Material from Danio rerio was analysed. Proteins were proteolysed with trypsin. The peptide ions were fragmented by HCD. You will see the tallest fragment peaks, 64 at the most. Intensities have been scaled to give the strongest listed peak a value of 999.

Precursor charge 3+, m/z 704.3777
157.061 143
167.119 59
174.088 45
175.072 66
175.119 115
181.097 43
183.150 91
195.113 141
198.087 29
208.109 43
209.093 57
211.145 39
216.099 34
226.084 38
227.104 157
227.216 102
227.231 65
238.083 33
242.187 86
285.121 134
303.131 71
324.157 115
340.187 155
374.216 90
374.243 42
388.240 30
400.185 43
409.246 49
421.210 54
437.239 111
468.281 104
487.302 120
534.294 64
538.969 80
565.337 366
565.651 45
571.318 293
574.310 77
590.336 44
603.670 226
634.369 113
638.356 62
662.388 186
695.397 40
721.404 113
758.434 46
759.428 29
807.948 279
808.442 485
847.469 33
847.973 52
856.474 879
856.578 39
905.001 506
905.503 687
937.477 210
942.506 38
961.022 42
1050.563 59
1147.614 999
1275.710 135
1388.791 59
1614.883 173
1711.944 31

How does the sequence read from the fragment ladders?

Precursor: m/z 704.3777; charge: 3+; neutral mass: 2110.111 Da.

Reading from the C-terminal end, the y series starts at water plus a proton (19.018):
y1 175.119: +156.101 = R
y3 374.216: +199.097 = possibly A + Q (order not shown)
y4 487.302: +113.086 = L/I
y5 634.369: +147.067 = F
y6 721.404: +87.035 = S
y8 937.477: +216.073 = possibly D + T, or E + S (order not shown)
y9 1050.563: +113.086 = L/I
y10 1147.614: +97.051 = P
y11 1275.710: +128.096 = K
y12 1388.791: +113.081 = L/I
y14 1614.883: +226.092 = possibly E + P (order not shown)
y15 1711.944: +97.061 = P
Taking the last y ion from MH+ leaves 399.17 = a stretch of undetermined residues

b series (read from the N-terminus; start 1.007, a proton):
b2 175.072: +174.065 = possibly A + C, or S + S (order not shown)
b3 303.131: +128.059 = Q
b4 400.185: +97.054 = P

Together the steps give {174.065}QPP{226.092}LKPL{216.073}SFL{199.097}R, with each open stretch written as its mass. Any L could be I.

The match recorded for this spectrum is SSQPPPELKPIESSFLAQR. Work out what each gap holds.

- SS: calculated 174.064, observed 174.065
- PE: calculated 226.095, observed 226.092
- ES: calculated 216.075, observed 216.073
- AQ: calculated 199.096, observed 199.097
The peptide's calculated mass is 2110.106 Da.

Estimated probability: 99%
Annotation: b2-H2O = 157.061 | internal PP-CO = 167.119 | b2 = 175.072 | y1 = 175.119 | internal PI-CO = 183.150 | internal PP = 195.113 | internal SQ-H2O = 198.087 | internal PE-H2O = 209.093 | internal PI = 211.145 | internal SQ = 216.099 | internal PE = 227.104 | internal LK = 242.187 | b3-H2O = 285.121 | b3 = 303.131 | internal PPE = 324.157 | internal PEL = 340.187 | y3 = 374.216 | b4 = 400.185 | internal PPPE = 421.210 | internal PPEL = 437.239 | internal PELK = 468.281 | y4 = 487.302 | internal PPPEL = 534.294 | internal PPELK = 565.337 | y10++ = 574.310 | y16+++ = 603.670 | y5 = 634.369 | y11++ = 638.356 | internal PPPELK = 662.388 | y6 = 721.404 | y13++ = 759.428 | y14++ = 807.948 | y15-H2O++ = 847.469 | y15-H2O++ isotope = 847.973 | y15++ = 856.474 | y16++ = 905.001 | y16++ isotope = 905.503 | y8 = 937.477 | y9 = 1050.563 | y10 = 1147.614 | y11 = 1275.710 | y12 = 1388.791 | y14 = 1614.883 | y15 = 1711.944